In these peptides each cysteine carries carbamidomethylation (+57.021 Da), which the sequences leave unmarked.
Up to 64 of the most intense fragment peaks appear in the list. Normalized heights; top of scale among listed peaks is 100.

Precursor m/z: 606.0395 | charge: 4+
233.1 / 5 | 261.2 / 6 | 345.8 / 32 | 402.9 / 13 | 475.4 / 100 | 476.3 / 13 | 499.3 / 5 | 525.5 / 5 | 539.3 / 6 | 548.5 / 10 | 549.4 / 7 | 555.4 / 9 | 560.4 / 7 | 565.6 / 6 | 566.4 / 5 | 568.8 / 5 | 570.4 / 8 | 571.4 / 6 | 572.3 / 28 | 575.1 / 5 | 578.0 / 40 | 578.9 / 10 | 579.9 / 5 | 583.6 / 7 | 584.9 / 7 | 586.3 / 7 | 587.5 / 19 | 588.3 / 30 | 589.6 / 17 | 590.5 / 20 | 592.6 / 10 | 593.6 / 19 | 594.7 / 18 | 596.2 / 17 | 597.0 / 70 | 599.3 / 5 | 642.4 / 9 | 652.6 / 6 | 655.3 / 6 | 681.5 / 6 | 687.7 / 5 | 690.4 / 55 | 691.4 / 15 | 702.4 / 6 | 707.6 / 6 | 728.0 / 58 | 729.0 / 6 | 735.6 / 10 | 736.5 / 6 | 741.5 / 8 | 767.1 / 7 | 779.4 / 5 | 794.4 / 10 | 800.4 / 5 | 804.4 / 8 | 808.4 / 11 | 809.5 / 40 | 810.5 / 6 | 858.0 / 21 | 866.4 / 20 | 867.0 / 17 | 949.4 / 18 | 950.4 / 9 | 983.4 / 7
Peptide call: VVNHTLASMKEDEYNPYEPGK
Estimated probability: 99%
Theoretical neutral mass: 2420.1318 Da
Precursor mass error: -1.2 ppm
Intensity explained: 39%
Cleavages seen: 3 of 20
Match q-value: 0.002
Precursor neutral mass: 2420.129 Da
Residues the ladder does not order: V1-E13, P16-K21
Fragment assignments: 690.4 y6+; 345.8 y6++; 728.0 b13++; 809.5 b14++; 866.4 b15++; 578.0 b15+++; 949.4 y8-H2O+; 597.0 b11-H2O++; 794.4 a8+; 402.9 y7++ or b8-H2O++; 691.4 y6+ isotope; 950.4 y8-H2O+ isotope

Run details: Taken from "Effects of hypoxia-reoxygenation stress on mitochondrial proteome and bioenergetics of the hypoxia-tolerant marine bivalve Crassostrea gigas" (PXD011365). The analysed material came from Magallana gigas. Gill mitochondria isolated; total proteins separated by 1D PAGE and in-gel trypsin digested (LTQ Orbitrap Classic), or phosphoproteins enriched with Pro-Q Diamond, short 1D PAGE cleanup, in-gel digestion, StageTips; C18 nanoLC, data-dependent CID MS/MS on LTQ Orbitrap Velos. Recorded for this sample: material: gill mitochondria; extract: phosphoprotein-enriched mitochondrial proteins. Protease: trypsin. Fragment tolerance: 0.5 m/z.